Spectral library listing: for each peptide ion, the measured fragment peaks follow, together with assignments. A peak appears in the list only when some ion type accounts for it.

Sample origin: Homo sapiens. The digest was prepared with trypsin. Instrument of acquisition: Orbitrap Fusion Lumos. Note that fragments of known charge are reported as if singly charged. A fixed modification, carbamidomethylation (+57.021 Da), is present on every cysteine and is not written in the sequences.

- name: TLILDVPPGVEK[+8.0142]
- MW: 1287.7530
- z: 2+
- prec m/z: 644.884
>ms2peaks
187.14   31% = a2+
197.13   2% = b2-H2O+
199.18   9% = int LI-CO
215.14   61% = b2+
227.18   8% = int LI
284.17   2% = y2+
328.22   24% = b3+
342.20   9% = int ILD
413.31   3% = a4+
441.31   3% = b4+
537.32   9% = y5+
556.34   4% = b5+
616.36   3% = y6-H2O+
634.37   100% = y6+
733.43   31% = y7+
848.46   61% = y8+
961.55   83% = y9+
1074.63   40% = y10+
Confidence in the match: very high

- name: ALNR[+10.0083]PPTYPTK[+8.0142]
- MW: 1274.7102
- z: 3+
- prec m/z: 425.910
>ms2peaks
136.08   6% = imm(Y)
137.12   7% = y1-H2O+
155.13   9% = y1+
157.13   34% = a2+
171.11   3% = int PT-CO
185.13   10% = b2+
199.11   3% = int PT
256.18   3% = y2+
281.16   5% = b3-H2O+
335.22   3% = y3-H2O+
353.23   20% = y3+
394.24   2% = int LNR[+10.0083]
516.29   3% = y4+
714.39   3% = y6+
811.44   12% = y7+
977.56   4% = y8+
1073.58   17% = y9-H2O+
1091.60   100% = y9+
1186.67   4% = y10-H2O+
1204.68   30% = y10+
Confidence in the match: very high